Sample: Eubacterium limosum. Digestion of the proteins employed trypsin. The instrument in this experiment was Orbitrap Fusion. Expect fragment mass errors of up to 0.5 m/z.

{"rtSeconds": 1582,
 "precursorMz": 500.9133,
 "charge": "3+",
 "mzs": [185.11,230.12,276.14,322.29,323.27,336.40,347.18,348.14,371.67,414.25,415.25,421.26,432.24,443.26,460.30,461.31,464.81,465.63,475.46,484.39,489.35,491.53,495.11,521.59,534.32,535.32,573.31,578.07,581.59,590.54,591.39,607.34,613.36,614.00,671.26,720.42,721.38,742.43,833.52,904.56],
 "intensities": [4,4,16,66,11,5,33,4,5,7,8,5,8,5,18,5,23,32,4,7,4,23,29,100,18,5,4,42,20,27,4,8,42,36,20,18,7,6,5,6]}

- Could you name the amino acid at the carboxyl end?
  R, that is, arginine.

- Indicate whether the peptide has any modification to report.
  Yes: carbamidomethylation on C1.

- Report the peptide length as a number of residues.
  Residues: 13.

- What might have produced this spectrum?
  C(cam)DAIISVAHPDFR (confidence 99%)

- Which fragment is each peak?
  276.14 b2, 322.29 y2, 336.40 y5^2+, 347.18 b3, 421.26 y7^2+, 432.24 a4, 460.30 b4, 461.31 b4 isotope, 464.81 y8^2+, 475.46 b9-H2O^2+, 484.39 b9^2+, 495.11 precursor-H2O^3+, 521.59 y9^2+, 534.32 y4, 535.32 y4 isotope, 573.31 b5, 578.07 y10^2+, 581.59 b11-H2O^2+, 590.54 b11^2+, 613.36 y11^2+, 671.26 y5 or y12^2+, 742.43 y6

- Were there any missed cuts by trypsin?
  Count: 0.

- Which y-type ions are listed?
  y2, y4, y5, y6, y7, y8, y9, y10 and y11.

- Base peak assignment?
  The m/z 521.59 peak is y9^2+, meaning the last 9 residues (ISVAHPDFR), charge 2+.

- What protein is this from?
  Butyryl-CoA:acetate CoA-transferase (PTZ04_12760, A0ABT5UTF7), residues 418 to 430 (other genes whose proteins hold it: 2).